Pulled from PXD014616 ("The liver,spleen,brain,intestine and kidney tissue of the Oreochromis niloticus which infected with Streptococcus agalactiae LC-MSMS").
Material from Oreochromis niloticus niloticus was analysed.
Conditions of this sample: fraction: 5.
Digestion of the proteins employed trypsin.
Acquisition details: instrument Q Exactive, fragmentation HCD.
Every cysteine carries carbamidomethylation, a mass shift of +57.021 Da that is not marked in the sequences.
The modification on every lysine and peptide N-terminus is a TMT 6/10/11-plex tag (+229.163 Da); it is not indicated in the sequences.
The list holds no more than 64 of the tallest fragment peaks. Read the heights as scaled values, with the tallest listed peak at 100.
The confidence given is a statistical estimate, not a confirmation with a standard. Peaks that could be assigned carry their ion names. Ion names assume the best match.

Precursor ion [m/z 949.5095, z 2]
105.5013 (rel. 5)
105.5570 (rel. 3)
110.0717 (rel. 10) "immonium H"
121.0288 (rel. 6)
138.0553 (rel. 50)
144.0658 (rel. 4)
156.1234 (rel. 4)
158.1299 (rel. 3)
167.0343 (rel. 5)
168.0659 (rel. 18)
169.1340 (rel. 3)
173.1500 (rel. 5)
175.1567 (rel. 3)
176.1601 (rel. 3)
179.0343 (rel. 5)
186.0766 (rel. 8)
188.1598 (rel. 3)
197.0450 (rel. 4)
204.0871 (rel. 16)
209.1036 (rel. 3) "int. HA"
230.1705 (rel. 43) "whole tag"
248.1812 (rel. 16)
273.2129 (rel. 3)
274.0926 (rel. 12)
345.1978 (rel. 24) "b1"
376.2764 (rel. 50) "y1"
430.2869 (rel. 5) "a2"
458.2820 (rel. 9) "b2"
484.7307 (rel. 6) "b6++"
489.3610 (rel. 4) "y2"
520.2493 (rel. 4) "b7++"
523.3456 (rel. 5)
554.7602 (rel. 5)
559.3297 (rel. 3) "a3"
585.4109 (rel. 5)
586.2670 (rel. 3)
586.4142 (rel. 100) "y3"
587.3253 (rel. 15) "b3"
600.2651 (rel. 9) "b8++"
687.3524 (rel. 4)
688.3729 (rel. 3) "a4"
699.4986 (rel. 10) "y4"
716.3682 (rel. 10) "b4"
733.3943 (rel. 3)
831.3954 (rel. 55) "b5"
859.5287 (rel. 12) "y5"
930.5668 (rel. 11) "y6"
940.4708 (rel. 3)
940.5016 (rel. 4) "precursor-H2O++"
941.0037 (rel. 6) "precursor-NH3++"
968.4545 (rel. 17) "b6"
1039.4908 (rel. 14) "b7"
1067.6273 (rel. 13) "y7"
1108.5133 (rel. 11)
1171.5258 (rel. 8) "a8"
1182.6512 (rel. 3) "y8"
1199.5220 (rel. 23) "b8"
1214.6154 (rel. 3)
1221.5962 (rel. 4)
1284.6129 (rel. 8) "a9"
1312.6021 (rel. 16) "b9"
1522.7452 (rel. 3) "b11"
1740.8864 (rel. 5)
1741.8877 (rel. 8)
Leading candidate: DLEEDHACIPIK
Estimated confidence: about even
Runners-up: DLEEDHACIPLK, about even